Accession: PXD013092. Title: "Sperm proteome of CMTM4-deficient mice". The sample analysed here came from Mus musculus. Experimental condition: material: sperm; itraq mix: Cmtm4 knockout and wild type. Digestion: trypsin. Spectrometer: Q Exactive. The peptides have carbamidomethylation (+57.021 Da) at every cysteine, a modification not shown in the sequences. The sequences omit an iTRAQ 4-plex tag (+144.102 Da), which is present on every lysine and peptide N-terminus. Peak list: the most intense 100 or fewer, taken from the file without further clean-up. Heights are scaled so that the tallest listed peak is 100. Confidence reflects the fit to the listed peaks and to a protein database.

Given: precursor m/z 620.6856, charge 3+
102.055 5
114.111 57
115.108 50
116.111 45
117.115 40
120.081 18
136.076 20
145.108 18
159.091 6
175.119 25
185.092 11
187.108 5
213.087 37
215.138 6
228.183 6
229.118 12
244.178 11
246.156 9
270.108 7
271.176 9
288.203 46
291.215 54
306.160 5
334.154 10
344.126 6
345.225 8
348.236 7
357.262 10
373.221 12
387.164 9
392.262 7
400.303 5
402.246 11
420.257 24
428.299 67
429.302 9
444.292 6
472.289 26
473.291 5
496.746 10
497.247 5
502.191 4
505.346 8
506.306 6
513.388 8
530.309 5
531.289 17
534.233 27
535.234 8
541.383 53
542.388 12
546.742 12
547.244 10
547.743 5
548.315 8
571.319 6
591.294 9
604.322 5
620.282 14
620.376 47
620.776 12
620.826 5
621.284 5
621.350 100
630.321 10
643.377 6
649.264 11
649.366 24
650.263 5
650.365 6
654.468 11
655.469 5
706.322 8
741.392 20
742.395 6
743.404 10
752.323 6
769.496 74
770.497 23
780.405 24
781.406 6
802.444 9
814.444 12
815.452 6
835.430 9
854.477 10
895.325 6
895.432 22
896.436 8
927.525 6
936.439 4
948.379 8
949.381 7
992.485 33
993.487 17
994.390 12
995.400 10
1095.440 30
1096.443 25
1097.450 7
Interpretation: VLALLDVPDMTQEK
Confidence: 0.99
Chemical formula: C77[13C]6H142N18[15N]2O25S
Precursor mass error: +1.7 ppm
Explained intensity: 52%
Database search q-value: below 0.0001
Source protein: Golgi-resident adenosine 3',5'-bisphosphate 3'-phosphatase (Bpnt2, Q80V26)
Position in protein: 271-284
Measured neutral mass: 1859.035 Da
Assigned peaks: imm(E) at 102.055 | reporter ion at 114.111 | reporter ion at 115.108 | reporter ion at 116.111 | reporter ion at 117.115 | intact tag at 145.108 | int PD-CO at 185.092 | int PD at 213.087 | int LD at 229.118 | b1 at 244.178 | y1 at 291.215 | int PDM at 344.126 | b2 at 357.262 | a3 at 400.303 | y2-H2O at 402.246 | y2 at 420.257 | b3 at 428.299 | b3 13C at 429.302 | y7^2+ at 496.746 | y7^2+ 13C at 497.247 | a4 at 513.388 | y3-H2O at 530.309 | y3-NH3 at 531.289 | b4 at 541.383 | b4 13C at 542.388 | y3 at 548.315 | y4 at 649.366 | y4 13C at 650.365 | b5 at 654.468 | b5 13C at 655.469 | b6 at 769.496 | b6 13C at 770.497 | y5 at 780.405 | y5 13C at 781.406 | y6 at 895.432 | y6 13C at 896.436 | y7 at 992.485 | y7 13C at 993.487